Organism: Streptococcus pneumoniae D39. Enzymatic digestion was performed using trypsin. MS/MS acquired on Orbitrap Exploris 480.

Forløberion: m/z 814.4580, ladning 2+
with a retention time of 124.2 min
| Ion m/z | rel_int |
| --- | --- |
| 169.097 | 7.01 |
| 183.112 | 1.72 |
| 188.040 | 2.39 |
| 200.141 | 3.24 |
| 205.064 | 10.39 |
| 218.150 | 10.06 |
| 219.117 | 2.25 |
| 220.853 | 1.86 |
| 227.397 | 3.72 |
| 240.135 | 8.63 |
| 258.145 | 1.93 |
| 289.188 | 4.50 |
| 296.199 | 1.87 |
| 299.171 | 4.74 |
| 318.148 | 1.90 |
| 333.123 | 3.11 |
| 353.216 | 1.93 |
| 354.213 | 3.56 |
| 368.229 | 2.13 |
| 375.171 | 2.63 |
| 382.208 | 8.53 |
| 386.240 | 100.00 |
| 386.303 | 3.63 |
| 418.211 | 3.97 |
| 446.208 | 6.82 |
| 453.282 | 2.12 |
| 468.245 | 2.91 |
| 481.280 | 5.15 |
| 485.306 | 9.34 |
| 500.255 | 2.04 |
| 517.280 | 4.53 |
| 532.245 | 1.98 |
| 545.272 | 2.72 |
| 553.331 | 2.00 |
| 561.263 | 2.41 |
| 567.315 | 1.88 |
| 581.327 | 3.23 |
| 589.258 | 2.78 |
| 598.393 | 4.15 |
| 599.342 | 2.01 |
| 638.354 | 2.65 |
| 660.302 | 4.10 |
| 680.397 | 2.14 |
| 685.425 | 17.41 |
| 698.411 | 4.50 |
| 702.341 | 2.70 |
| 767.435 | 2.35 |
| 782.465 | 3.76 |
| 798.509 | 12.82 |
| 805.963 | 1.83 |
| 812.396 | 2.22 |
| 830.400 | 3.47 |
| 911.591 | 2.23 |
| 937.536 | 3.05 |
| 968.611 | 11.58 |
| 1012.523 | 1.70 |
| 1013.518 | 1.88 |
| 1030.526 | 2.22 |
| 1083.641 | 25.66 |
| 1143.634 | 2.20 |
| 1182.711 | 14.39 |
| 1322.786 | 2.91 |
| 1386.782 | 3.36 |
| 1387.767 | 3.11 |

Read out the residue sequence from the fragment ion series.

With m/z 814.4580 and charge 2+, the precursor has a neutral mass of 1626.901 Da.

Here is the y series, read from the C-terminus and starting from water plus a proton (19.018):
y2 218.150: +199.132 = a gap (could be A + K, in either order)
y3 289.188: +71.038 = A
y4 386.240: +97.052 = P
y5 485.306: +99.066 = V
y6 598.393: +113.087 = L/I
y7 685.425: +87.032 = S
y8 798.509: +113.084 = L/I
y9 911.591: +113.082 = L/I
y10 968.611: +57.020 = G
y11 1083.641: +115.030 = D
y12 1182.711: +99.070 = V
Last y -> MH+ (whole peptide): 445.20 = a stretch that the mass alone does not identify

Start at 1.007 (a proton) and follow the b series from the N-terminus:
b? 299.171: +298.164 = a stretch that the mass alone does not identify
b? 446.208: +147.037 = M(+15.99)
b? 545.272: +99.064 = V
b? 660.302: +115.030 = D
b? 830.400: +170.098 = a gap (could be A + V, or G + L/I, in either order)
b? 1030.526: +200.126 = a gap (could be L/I + S, or T + V, in either order)

The steps fix (298.164 Da)M[+15.9949]VDGLLSLVPA(199.132 Da), where a mass stands for residues that they leave open. Any L could be I.

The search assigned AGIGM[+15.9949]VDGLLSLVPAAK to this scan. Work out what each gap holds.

298.164 = AGIG (calculated 298.164)
199.132 = AK (calculated 199.132)
Total: 1626.901 Da calculated, 1626.901 Da from the precursor.

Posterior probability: 0.99
Peak identities:
- 169.097: internal PA
- 200.141: y2-H2O
- 205.064: internal GM[+15.9949]
- 218.150: y2
- 240.135: internal PAA
- 289.188: y3
- 299.171: b4
- 318.148: internal IGM[+15.9949]
- 368.229: y4-H2O
- 375.171: internal GIGM[+15.9949]
- 382.208: b5-CH4SO
- 386.240: y4
- 418.211: a5
- 446.208: b5
- 481.280: b6-CH4SO
- 485.306: y5
- 517.280: a6
- 545.272: b6
- 598.393: y6
- 660.302: b7
- 685.425: y7
- 798.509: y8
- 812.396: b9-H2O
- 830.400: b9
- 911.591: y9
- 968.611: y10
- 1012.523: b11-H2O
- 1013.518: b11-H2O iso1
- 1030.526: b11
- 1083.641: y11
- 1182.711: y12